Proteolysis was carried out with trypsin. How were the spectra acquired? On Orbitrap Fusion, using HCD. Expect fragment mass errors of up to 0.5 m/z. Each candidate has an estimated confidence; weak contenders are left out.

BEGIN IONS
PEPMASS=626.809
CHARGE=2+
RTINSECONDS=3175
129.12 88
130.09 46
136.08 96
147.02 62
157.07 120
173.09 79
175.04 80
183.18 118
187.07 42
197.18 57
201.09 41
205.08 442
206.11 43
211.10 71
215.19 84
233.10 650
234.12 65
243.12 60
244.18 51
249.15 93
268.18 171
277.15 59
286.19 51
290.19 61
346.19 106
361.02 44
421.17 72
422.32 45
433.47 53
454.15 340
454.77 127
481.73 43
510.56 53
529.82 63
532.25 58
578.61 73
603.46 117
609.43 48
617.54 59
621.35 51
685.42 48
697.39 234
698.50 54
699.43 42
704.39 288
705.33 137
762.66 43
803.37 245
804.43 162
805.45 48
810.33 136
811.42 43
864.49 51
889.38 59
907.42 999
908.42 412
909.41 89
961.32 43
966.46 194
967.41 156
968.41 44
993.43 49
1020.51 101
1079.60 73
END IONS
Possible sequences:
* TMIPLGSC[+71.0371]TMK (70%)
Peak labels: 129.12 y1-H2O, 147.02 y1, 205.08 a2, 215.19 b2-H2O, 233.10 b2, 346.19 b3, 454.15 y8 2+, 697.39 y6, 698.50 y6 M+1, 810.33 y7, 811.42 y7 M+1, 889.38 y8-H2O, 907.42 y8, 908.42 y8 M+1, 1020.51 y9